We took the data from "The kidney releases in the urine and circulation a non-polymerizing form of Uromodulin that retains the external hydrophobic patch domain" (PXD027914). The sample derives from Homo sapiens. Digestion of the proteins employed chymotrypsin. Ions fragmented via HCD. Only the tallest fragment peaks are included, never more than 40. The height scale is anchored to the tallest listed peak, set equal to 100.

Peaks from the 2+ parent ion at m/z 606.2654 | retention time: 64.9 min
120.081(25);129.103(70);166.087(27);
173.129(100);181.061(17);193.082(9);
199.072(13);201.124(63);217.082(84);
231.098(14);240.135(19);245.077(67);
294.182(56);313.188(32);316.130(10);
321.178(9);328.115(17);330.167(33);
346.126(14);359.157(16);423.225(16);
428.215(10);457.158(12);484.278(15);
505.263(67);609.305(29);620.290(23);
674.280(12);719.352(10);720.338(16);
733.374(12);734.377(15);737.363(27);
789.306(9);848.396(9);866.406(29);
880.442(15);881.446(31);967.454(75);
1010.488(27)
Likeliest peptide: DETEQWEKF
Estimated confidence: near certain, 99%
Mods: none
Molecular formula: C54H74N12O20
Monoisotopic mass: 1210.5142 Da
Cleavages seen: 7 of 8
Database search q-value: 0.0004
Organism: Homo sapiens
Observed mass: 1210.516 Da
Fragment matches:
120.081(25) imm(F);129.103(70) unassigned;166.087(27) y1;
173.129(100) unassigned;181.061(17) unassigned;193.082(9) unassigned;
199.072(13) unassigned;201.124(63) unassigned;217.082(84) a2;
231.098(14) internal ET;240.135(19) unassigned;245.077(67) b2;
294.182(56) y2;313.188(32) unassigned;316.130(10) internal WE;
321.178(9) unassigned;328.115(17) b3-18;330.167(33) unassigned;
346.126(14) b3;359.157(16) internal TEQ;423.225(16) y3;
428.215(10) unassigned;457.158(12) b4-18;484.278(15) unassigned;
505.263(67) unassigned;609.305(29) y4;620.290(23) unassigned;
674.280(12) unassigned;719.352(10) y5-18;720.338(16) y5-17;
733.374(12) unassigned;734.377(15) unassigned;737.363(27) y5;
789.306(9) b6;848.396(9) y6-18;866.406(29) y6;
880.442(15) unassigned;881.446(31) unassigned;967.454(75) y7;
1010.488(27) unassigned